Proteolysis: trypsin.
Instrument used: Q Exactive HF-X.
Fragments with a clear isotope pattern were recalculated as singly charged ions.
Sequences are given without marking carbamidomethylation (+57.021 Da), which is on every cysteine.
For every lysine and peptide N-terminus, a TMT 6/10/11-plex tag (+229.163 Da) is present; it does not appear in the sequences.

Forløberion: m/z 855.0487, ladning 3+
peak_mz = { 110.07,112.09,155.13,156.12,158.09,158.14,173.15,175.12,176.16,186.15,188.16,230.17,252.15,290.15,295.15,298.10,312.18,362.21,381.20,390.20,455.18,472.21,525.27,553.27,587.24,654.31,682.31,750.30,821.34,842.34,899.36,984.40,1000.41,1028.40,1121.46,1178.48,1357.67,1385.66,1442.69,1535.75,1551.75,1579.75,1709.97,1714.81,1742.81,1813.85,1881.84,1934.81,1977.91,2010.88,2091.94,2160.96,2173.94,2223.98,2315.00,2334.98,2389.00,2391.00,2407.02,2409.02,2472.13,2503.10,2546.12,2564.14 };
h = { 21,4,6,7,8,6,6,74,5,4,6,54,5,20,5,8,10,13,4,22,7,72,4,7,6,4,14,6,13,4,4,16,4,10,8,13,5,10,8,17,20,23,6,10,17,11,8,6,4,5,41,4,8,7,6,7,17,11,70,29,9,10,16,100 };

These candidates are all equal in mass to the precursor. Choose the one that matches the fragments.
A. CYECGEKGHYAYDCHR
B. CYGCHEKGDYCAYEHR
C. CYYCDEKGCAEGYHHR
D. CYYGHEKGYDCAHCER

Which one? A, CYECGEKGHYAYDCHR.

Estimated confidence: 99%
Annotated peaks:
- y1+, 175.12
- y3+, 472.21
- whole tag, 230.17
- b13+, 2091.94
- b9+, 1579.75
- b1+, 390.20
- imm. H, 110.07
- a9+, 1551.75
- b10+, 1742.81
- y10+, 1535.75
- y7+, 984.40
- b3+, 682.31
- a1+, 362.21
- y6+, 821.34
- y9+, 1178.48
- b11+, 1813.85
- b7+, 1385.66
- a10+, 1714.81
- y2+, 312.18
- b6+, 1028.40
- b8+, 1442.69
- y13+, 1881.84
- y8+, 1121.46
- int(CH), 298.10
- y15+, 2173.94
- y1-NH3+, 158.09
- y3-NH3+, 455.18
- b2+, 553.27
- y4+, 587.24
- y5+, 750.30
- y2-NH3+, 295.15
- y14+, 2010.88
- a7+, 1357.67
- b4+, 842.34
- a2+, 525.27
- imm. R-NH3, 112.09
- b5+, 899.36
- a6+, 1000.41
- a3+, 654.31